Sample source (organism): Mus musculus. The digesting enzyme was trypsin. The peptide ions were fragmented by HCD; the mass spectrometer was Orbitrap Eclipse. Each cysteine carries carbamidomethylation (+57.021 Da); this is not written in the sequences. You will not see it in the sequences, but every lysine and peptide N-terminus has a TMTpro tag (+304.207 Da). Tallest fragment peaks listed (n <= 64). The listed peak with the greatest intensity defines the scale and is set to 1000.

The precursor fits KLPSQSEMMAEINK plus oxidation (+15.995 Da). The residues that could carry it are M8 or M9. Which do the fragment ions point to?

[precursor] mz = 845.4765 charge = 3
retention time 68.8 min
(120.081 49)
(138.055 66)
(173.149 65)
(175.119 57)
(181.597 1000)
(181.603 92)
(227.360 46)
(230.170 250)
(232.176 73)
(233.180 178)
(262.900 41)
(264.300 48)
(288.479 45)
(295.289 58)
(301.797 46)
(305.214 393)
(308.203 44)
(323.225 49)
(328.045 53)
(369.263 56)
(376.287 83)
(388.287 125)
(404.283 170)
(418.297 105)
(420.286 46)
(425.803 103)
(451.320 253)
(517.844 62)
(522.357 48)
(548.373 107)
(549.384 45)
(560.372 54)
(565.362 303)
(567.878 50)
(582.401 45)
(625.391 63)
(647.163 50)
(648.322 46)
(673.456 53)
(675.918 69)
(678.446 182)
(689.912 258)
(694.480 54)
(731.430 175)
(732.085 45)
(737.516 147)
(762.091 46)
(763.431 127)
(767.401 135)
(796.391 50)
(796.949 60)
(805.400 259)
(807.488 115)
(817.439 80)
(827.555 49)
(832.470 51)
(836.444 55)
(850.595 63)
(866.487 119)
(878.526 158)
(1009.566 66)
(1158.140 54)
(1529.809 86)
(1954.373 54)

b_8^2+ at 763.431 and y_6 at 1009.566 will fit M8 but will not fit M9. Site = M8; peptide = KLPSQSEM(+15.99)MAEINK.

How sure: 99%
Assigned peaks:
305.214,cleaved tag
369.263,b_1^2+
425.803,b_2^2+
451.320,y_1
517.844,b_4^2+
565.362,y_2
625.391,b_6^2+
678.446,y_3
689.912,b_7^2+
737.516,b_1
763.431,b_8^2+
807.488,y_4
850.595,b_2
878.526,y_5
1009.566,y_6